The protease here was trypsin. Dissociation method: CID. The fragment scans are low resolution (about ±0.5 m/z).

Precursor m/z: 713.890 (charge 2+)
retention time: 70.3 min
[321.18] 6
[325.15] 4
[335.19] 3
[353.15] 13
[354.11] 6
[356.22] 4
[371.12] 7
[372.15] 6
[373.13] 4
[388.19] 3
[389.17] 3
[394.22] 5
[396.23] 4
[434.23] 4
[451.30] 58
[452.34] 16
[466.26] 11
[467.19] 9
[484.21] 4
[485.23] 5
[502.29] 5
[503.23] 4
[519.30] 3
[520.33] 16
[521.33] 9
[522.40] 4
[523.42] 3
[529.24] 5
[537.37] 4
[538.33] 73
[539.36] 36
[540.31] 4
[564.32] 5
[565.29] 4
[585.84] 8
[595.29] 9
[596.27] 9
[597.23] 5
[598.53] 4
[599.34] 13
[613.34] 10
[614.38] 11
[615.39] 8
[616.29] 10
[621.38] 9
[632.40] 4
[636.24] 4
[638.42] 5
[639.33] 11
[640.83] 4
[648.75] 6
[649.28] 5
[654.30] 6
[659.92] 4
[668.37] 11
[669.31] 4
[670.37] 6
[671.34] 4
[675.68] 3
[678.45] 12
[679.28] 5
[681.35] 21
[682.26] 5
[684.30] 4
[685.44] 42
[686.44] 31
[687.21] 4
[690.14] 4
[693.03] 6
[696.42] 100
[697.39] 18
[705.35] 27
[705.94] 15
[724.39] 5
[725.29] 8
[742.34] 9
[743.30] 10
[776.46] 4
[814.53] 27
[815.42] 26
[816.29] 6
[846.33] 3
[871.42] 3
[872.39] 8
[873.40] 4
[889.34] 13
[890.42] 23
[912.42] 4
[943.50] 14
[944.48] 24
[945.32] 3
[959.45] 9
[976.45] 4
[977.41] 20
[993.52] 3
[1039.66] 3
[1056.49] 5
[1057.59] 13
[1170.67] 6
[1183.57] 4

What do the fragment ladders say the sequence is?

In neutral form, the 2+ precursor at m/z 713.890 has a mass of 1425.765 Da.

Starting from water plus a proton (19.018), the y series reads from the C-terminus:
y1 451.30: +432.28 = K(+304.21)
y2 538.33: +87.03 = S
y3 685.44: +147.11 = F
y4 814.53: +129.09 = E
y5 943.50: +128.97 = E
y6 1056.49: +112.99 = L/I
Subtract the last y ion from the whole peptide (MH+): 370.28 = a gap, left open

We read the b series from the N-terminus, starting from a proton (1.007):
b(n) 371.12: +370.11 = a gap, left open
b(n) 484.21: +113.09 = L/I
b(n) 613.34: +129.13 = E
b(n) 742.34: +129.00 = E
b(n) 889.34: +147.00 = F
b(n) 976.45: +87.11 = S
End of the b ladder to MH+ - H2O: 432.31 = K(+304.21)

Result: [370.11 Da]LEEFSK(+304.21), incomplete where a mass is shown. I and L are not distinguished.

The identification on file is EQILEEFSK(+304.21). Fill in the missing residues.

The gap of 370.11 is EQI, calculated 370.185.
The whole peptide comes to 1425.768 Da, against 1425.765 measured.

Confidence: secure
Labelled peaks: 451.30 (y1+) | 538.33 (y2+) | 685.44 (y3+) | 814.53 (y4+) | 943.50 (y5+) | 1056.49 (y6+) | 371.12 (b3+) | 484.21 (b4+) | 613.34 (b5+) | 742.34 (b6+) | 889.34 (b7+) | 976.45 (b8+) | 520.33 (y2-H2O+) | 668.37 (y3-NH3+) | 353.15 (b3-H2O+) | 466.26 (b4-H2O+) | 595.29 (b5-H2O+) | 724.39 (b6-H2O+) | 725.29 (b6-NH3+) | 871.42 (b7-H2O+) | 872.39 (b7-NH3+) | 959.45 (b8-NH3+) | 452.34 (y1+ isotope) | 669.31 (y3-NH3+ isotope) | 873.40 (b7-NH3+ isotope)